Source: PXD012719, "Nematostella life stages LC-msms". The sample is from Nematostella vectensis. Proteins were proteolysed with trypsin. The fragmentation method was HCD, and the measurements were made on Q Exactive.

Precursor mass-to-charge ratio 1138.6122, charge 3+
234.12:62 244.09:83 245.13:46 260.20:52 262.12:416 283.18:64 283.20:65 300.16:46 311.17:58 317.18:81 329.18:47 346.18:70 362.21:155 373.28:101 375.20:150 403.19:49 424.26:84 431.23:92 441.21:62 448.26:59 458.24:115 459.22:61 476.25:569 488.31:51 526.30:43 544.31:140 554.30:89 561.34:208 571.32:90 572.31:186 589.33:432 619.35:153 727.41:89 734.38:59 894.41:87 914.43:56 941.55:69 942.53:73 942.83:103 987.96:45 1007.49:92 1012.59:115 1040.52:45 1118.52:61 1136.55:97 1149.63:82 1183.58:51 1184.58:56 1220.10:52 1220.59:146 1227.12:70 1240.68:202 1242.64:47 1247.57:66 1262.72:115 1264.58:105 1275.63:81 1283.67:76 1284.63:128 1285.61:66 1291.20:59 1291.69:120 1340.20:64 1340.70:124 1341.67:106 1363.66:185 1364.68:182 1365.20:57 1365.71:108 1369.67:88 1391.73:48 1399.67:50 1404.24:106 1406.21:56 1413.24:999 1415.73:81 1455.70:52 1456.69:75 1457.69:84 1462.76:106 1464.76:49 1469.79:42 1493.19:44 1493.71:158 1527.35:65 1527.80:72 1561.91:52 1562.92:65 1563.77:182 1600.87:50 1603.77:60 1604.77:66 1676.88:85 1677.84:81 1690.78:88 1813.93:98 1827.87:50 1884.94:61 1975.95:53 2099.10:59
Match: TLFNIPFTPK[Carbamidomethyl]VTLAHLTVVQELC[Carbamidomethyl]DMDLLK
Certainty: fair, 65%
Could also be: TLFNIPFTPKVTLAH[Carbamidomethyl]LTVVQELC[Carbamidomethyl]DMDLLK - speculative, 5%
Neutral mass: 3412.815 Da
Peak identities for the first candidate: 234.12 internal-FN-CO; 245.13 internal-PF; 260.20 y2; 262.12 internal-FN; 283.18 internal-PK[Carbamidomethyl]; 346.18 internal-PFT; 362.21 b3; 373.28 y3; 375.20 internal-LFN; 448.26 a4; 458.24 b4-H2O; 459.22 b4-NH3; 476.25 b4; 488.31 y4; 561.34 a5; 571.32 b5-H2O; 572.31 b5-NH3; 589.33 b5; 619.35 y5; 727.41 internal-PFTPK[Carbamidomethyl]V; 734.38 y6; 894.41 y7; 1007.49 y8; 1118.52 y9-H2O; 1136.55 y9; 1240.68 y21++; 1247.57 y10-NH3; 1264.58 y10; 1291.20 y22++; 1291.69 y22++ isotope; 1363.66 y11; 1404.24 y24-H2O++; 1413.24 y24++; 1462.76 y12; 1469.79 y25++; 1563.77 y13; 1676.88 y14; 1813.93 y15; 1884.94 y16; 2099.10 y18